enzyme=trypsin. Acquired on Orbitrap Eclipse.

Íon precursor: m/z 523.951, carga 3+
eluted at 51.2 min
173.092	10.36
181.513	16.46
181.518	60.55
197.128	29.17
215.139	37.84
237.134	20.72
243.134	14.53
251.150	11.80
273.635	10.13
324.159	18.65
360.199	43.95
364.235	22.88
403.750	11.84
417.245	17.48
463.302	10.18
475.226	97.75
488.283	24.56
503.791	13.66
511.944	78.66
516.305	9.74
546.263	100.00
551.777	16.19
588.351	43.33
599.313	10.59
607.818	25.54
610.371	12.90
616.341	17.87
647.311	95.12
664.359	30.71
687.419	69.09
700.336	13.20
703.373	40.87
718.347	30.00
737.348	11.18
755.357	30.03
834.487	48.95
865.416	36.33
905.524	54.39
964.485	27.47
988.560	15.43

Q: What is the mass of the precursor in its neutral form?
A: In daltons, 1568.831, from (m/z − 1.00728) × 3.

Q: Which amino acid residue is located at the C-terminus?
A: R = arginine.

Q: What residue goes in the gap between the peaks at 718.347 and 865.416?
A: Taking the difference yields 147.069, in agreement with phenylalanine (F), residue mass 147.068.

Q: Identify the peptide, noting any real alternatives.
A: ELLLHVFATADNAR, confident, 99%

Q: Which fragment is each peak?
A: 360.20: y3 +NAR; 475.23: y4 +D; 546.26: y5 +A; 273.64: y5++; 647.31: y6 +T; 324.16: y6++; 718.35: y7 +A; 865.42: y8 +F; 964.49: y9 +V; 607.82: y11++ +LH; 664.36: y12++ +L; 243.13: b2 +EL; 700.34: y7-H2O; 588.35: b5-H2O; 687.42: b6-H2O; 834.49: b7-H2O; 905.52: b8-H2O; 503.79: b9-H2O++; 215.14: a2; 173.09: AT internal; 237.13: HV internal; 251.15: LH internal; 364.24: LLH internal; 463.30: LLHV internal

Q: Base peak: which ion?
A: m/z 546.263 is identified as y5, representing the last 5 residues (ADNAR), charge 1+.

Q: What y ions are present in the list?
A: y3, y4, y5, y6, y7, y8, y9, y11 and y12.